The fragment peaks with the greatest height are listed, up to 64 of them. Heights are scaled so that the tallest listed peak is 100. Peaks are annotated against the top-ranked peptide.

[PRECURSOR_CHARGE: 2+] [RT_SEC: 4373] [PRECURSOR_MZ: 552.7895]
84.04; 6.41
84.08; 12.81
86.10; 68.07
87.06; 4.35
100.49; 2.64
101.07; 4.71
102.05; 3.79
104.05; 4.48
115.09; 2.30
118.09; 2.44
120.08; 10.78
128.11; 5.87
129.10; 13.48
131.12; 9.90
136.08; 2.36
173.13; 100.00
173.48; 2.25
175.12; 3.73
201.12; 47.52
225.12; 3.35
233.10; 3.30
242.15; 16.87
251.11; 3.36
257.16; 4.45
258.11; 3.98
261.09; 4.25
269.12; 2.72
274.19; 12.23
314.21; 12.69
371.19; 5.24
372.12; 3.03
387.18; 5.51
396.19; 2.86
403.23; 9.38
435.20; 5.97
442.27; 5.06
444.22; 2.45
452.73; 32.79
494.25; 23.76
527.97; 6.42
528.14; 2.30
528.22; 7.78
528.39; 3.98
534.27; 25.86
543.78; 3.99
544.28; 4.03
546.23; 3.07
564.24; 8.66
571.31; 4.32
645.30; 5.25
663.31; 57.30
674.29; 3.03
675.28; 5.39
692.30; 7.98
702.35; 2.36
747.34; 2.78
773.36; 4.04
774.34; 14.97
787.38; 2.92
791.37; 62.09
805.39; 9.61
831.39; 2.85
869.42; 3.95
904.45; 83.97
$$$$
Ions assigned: imm(E-H2O) (84.04), imm(L/I) (86.10), imm(Q) (101.07), imm(E) (102.05), imm(M) (104.05), y1 (118.09), a2 (173.13), b2 (201.12), int. EM-CO (233.10), int. LQ (242.15), y2-NH3 (257.16), int. QE (258.11), int. EM (261.09), y2 (274.19), b3 (314.21), int. LQE (371.19), y6-H2O^2+ (387.18), y6^2+ (396.19), y3 (403.23), b4 (442.27), y7-NH3^2+ (444.22), y7^2+ (452.73), b8^2+ (494.25), y4 (534.27), prec-H2O^2+ (543.78), prec-H2O^2+ M+1 (544.28), int. EMER (546.23), b5 (571.31), y5-H2O (645.30), y5 (663.31), b6 (702.35), y6-H2O (773.36), y6-NH3 (774.34), y6 (791.37), b7 (831.39), y7 (904.45)
Leading candidate: SILQEMERV - 0.99
Modifications: none; Precursor mass error: -0.0 ppm; Bonds covered: 7 of 8; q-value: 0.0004; Species: Homo sapiens; Measured neutral mass: 1103.564 Da; Order not fixed by the main ion series: S1-I2

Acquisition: Derived from Homo sapiens. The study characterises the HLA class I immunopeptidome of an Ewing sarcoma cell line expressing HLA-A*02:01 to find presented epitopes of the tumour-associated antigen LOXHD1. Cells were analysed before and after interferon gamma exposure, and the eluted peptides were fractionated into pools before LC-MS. Recorded for this sample: run type: fraction series; strain: SK-N-MC expressing HLA-A*02:01; material: cells; health: Ewing sarcoma; treatment: interferon gamma; dose: 100 IU/mL; time: 24 h; extract: HLA class I peptides (bb7.2 immunoprecipitation); fraction: 8. The peptides under study were measured in the absence of a protease digestion step. Fragment spectra were generated by HCD and measured on Orbitrap Fusion.